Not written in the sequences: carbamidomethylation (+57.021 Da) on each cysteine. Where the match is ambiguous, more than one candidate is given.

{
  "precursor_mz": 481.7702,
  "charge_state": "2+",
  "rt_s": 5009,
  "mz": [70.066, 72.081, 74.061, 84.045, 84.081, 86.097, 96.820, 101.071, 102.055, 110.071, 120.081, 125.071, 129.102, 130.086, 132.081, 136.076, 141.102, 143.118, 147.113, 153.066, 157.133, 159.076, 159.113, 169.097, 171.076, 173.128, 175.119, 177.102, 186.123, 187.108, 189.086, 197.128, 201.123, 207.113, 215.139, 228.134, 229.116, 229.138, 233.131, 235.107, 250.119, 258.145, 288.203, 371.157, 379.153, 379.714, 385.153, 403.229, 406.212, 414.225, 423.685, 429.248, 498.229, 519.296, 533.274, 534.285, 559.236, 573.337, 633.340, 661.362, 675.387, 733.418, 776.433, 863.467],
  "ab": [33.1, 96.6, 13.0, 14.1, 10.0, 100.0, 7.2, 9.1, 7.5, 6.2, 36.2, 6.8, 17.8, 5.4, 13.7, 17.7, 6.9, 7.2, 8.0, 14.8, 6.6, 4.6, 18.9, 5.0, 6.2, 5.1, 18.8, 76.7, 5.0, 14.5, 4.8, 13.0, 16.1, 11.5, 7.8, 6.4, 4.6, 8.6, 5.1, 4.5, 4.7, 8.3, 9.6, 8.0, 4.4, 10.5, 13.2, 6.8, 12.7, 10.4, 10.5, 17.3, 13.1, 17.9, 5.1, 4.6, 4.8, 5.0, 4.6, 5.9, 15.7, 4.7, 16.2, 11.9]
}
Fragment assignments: 147.113 -> y1 +K | 406.212 -> y4 +GAM | 519.296 -> y5 +I | 675.387 -> y7 +GV | 776.433 -> y8 +T | 863.467 -> y9 +S | 187.108 -> b2 +VS | 129.102 -> y1-H2O | 130.086 -> y1-NH3 | 379.714 -> y8-H2O²⁺ | 169.097 -> b2-H2O | 159.113 -> a2 | 258.145 -> internal TGV | 72.081 -> imm(V) | 74.061 -> imm(T) | 84.081 -> imm(K-NH3) | 86.097 -> imm(L/I)
Putative IDs:
1. VSTGVIGAMK (almost certain)
PTMs: none
Chemical formula: C41H75N11O13S
Calculated monoisotopic mass: 961.5267 Da
Precursor error: -0.8 ppm
Intensity explained: 42%
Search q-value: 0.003
Measured neutral mass: 961.526 Da
Peptide ends: one end was not made by the enzyme

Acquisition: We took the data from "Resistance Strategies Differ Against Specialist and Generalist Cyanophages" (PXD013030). Recorded for this sample: organism: Synechococcus; treatment: cyanophage infection. Digested with trypsin. The instrument was Q Exactive, and the fragmentation method was HCD.